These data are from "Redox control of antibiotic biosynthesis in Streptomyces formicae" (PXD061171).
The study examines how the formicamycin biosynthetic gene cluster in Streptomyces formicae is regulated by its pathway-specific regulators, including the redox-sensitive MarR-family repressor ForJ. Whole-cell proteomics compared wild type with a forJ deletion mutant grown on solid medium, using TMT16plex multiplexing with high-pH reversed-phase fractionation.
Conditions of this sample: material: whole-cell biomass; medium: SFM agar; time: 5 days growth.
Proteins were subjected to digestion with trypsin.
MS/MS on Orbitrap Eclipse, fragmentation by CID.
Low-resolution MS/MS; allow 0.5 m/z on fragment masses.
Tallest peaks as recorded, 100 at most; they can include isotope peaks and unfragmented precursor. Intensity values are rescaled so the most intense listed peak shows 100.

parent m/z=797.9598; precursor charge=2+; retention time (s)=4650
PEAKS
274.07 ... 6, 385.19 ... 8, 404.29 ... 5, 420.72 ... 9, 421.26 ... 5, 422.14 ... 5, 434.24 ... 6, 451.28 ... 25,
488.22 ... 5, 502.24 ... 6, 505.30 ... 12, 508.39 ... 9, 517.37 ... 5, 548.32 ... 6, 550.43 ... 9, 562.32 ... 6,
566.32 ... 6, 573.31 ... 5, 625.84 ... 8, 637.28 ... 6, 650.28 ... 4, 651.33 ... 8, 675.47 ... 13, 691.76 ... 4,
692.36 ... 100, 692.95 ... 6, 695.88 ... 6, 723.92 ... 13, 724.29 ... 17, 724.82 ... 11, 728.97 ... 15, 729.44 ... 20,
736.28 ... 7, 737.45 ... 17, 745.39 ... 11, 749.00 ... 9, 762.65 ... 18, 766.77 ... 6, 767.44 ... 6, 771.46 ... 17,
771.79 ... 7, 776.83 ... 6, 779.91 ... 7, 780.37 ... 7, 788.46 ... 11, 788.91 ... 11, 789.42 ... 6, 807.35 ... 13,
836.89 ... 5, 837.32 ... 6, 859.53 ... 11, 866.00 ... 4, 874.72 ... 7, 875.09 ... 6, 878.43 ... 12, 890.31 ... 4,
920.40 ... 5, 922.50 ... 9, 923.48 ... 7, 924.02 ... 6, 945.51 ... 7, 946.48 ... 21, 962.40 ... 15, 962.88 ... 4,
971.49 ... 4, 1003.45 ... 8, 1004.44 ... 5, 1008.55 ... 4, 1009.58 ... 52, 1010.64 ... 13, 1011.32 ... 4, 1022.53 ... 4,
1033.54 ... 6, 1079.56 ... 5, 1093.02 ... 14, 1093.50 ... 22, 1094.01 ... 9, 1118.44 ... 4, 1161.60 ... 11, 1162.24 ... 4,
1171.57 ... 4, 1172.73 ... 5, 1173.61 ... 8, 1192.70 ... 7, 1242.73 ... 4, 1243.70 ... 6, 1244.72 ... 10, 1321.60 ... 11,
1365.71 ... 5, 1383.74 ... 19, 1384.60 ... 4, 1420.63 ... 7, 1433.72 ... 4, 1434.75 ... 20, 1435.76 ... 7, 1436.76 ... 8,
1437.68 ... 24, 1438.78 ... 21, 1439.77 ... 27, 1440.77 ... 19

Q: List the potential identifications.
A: [+304.2071]-EQLIAYGIEVR
Match probability: 0.99
Not ruled out: n/a

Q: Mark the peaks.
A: 771.46 -> b4-NH3; 675.47 -> b3; 807.35 -> y7; 1161.60 -> y10; 859.53 -> b5; 788.46 -> b4; 1321.60 -> b9; 788.91 -> precursor-H2O++; 385.19 -> y3-H2O; 736.28 -> y6; 1192.70 -> b8; 1033.54 -> y9; 274.07 -> y2; 434.24 -> b1; 562.32 -> b2; 920.40 -> y8; 1079.56 -> b7; 573.31 -> y5; 1022.53 -> b6

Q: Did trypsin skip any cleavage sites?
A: Zero missed sites.

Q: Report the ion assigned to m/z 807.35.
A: m/z 807.35 is assigned as y7, that is, the last 7 residues (AYGIEVR), charge 1+.